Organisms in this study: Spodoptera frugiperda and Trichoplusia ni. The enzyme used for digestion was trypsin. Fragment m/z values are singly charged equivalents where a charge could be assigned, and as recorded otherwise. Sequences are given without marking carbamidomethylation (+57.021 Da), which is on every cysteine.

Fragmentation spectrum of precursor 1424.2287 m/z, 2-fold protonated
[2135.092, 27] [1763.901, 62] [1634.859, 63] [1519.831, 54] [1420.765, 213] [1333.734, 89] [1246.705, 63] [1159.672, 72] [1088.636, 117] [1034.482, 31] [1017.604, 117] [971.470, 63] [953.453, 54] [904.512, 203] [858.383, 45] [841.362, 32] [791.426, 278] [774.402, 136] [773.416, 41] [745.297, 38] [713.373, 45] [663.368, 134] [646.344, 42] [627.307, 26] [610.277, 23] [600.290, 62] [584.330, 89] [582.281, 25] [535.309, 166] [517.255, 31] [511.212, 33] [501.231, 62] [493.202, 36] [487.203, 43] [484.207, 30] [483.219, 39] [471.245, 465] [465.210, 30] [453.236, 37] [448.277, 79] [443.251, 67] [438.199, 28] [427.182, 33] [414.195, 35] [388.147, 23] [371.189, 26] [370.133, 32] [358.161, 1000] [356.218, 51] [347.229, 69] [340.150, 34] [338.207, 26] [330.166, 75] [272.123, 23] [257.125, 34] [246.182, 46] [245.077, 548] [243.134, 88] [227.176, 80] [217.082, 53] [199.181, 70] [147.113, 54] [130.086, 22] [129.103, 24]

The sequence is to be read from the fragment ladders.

The 2+ precursor at m/z 1424.2287 corresponds to a neutral mass of 2846.443 Da.

y ions in order from the C-terminus, measured from water plus a proton (19.018):
y1 147.113: +128.095 = K
y2 246.182: +99.069 = V
y3 347.229: +101.047 = T
y4 448.277: +101.048 = T
y5 535.309: +87.032 = S
y6 663.368: +128.059 = Q
y7 791.426: +128.058 = Q
y8 904.512: +113.086 = L/I
y9 1017.604: +113.092 = L/I
y10 1088.636: +71.032 = A
y11 1159.672: +71.036 = A
y12 1246.705: +87.033 = S
y13 1333.734: +87.029 = S
y14 1420.765: +87.031 = S
y15 1519.831: +99.066 = V
y16 1634.859: +115.028 = D
y17 1763.901: +129.042 = E
y? 2135.092: +371.191 = residues left unassigned
Going from the last y ion to the whole peptide (MH+): 712.36 = residues left unassigned

In the b series, reading runs from the N-terminus and begins at a proton (1.007):
b2 245.077: +244.070 = a gap (could be D + E, or M(+15.99) + P, in either order)
b3 358.161: +113.084 = L/I
b4 471.245: +113.084 = L/I
b5 584.330: +113.085 = L/I
b6 713.373: +129.043 = E
b? 971.470: +258.097 = possibly E + E

b 971.470 plus y 1763.901 differs from the neutral mass plus two protons by 113.09 = L/I

Partial sequence: (244.070 Da)LLLE(258.097 Da)LEDVSSSAALLQQSTTVK. L = Leu or Ile.

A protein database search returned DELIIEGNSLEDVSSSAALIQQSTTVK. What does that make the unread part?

244.070 Da is DE, whose residues add up to 244.070.
258.097 Da is GNS, whose residues add up to 258.096.
The whole peptide comes to 2846.440 Da, against 2846.443 measured.

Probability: 0.99
Peak annotations:
m/z 129.103: y1-H2O
m/z 130.086: y1-NH3
m/z 147.113: y1
m/z 199.181: int(LI-CO)
m/z 217.082: a2
m/z 227.176: int(LI)
m/z 243.134: int(EL)
m/z 245.077: b2
m/z 246.182: y2
m/z 257.125: int(QQ)
m/z 330.166: a3
m/z 338.207: int(ELI-H2O)
m/z 340.150: b3-H2O
m/z 347.229: y3
m/z 356.218: int(ELI)
m/z 358.161: b3
m/z 388.147: int(EGNS)
m/z 443.251: a4
m/z 448.277: y4
m/z 453.236: b4-H2O
m/z 471.245: b4
m/z 535.309: y5
m/z 584.330: b5
m/z 646.344: y6-NH3
m/z 663.368: y6
m/z 713.373: b6
m/z 773.416: y7-H2O
m/z 774.402: y7-NH3
m/z 791.426: y7
m/z 904.512: y8
m/z 953.453: b9-H2O
m/z 971.470: b9
m/z 1017.604: y9
m/z 1088.636: y10
m/z 1159.672: y11
m/z 1246.705: y12
m/z 1333.734: y13
m/z 1420.765: y14
m/z 1519.831: y15
m/z 1634.859: y16
m/z 1763.901: y17
m/z 2135.092: y21